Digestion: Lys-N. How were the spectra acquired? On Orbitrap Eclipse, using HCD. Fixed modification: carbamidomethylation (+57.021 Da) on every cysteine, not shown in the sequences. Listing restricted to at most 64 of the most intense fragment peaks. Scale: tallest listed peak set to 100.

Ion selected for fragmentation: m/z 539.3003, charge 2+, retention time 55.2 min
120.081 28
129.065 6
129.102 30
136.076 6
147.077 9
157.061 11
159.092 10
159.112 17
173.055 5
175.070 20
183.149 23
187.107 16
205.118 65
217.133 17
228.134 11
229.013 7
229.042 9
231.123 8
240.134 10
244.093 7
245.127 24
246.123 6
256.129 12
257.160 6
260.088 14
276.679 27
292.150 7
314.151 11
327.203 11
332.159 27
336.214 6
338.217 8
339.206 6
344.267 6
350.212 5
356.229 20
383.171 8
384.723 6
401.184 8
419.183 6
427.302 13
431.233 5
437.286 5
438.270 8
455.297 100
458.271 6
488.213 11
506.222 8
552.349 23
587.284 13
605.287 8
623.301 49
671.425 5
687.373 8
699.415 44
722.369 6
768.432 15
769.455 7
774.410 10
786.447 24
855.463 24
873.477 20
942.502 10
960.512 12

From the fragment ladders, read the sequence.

A neutral mass of 1076.586 Da follows from the precursor at m/z 539.3003 with charge 2+.

y series, read from the C-terminus, beginning at water plus a proton (19.018):
y2 205.118: +186.100 = a gap that may be S + V (this step gives no order)
y3 292.150: +87.032 = S
y ion 623.301: +331.151 = an unread stretch
y ion 722.369: +99.068 = V
From the last y ion up to MH+: 355.22 = an unread stretch

In the b series, reading runs from the N-terminus and begins at a proton (1.007):
b2 257.160: +256.153 = a gap that may be K + Q (this step gives no order)
b3 356.229: +99.069 = V
b4 455.297: +99.068 = V
b5 552.349: +97.052 = P
b6 699.415: +147.066 = F
b7 786.447: +87.032 = S
b8 873.477: +87.030 = S
b9 960.512: +87.035 = S
Last b ion to whole peptide (MH+, less water): 99.07 = V

Result: [gap 256.153]VVPFSSSV, incomplete where a mass is shown.

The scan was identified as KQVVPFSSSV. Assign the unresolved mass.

256.153 Da is KQ, whose residues add up to 256.154.
Its calculated mass is 1076.587 Da, and the precursor gives 1076.586.

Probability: 99%
Assignments: {"205.12": "y(2)", "292.15": "y(3)", "623.30": "y(6)", "722.37": "y(7)", "257.16": "b(2)", "356.23": "b(3)", "455.30": "b(4)", "552.35": "b(5)", "276.68": "b(5) 2+", "699.42": "b(6)", "350.21": "b(6) 2+", "786.45": "b(7)", "873.48": "b(8)", "960.51": "b(9)", "187.11": "y(2)-H2O", "605.29": "y(6)-H2O", "240.13": "b(2)-NH3", "338.22": "b(3)-H2O", "339.21": "b(3)-NH3", "437.29": "b(4)-H2O", "438.27": "b(4)-NH3", "768.43": "b(7)-H2O", "384.72": "b(7)-H2O 2+", "855.46": "b(8)-H2O", "942.50": "b(9)-H2O", "427.30": "a(4)", "671.43": "a(6)", "147.08": "internal SS-CO", "157.06": "internal SS-H2O", "175.07": "internal SS", "217.13": "internal PF-CO", "228.13": "internal QV", "245.13": "internal PF", "314.15": "internal PFS-H2O", "327.20": "internal QVV", "332.16": "internal PFS", "506.22": "internal PFSSS", "120.08": "imm. F"}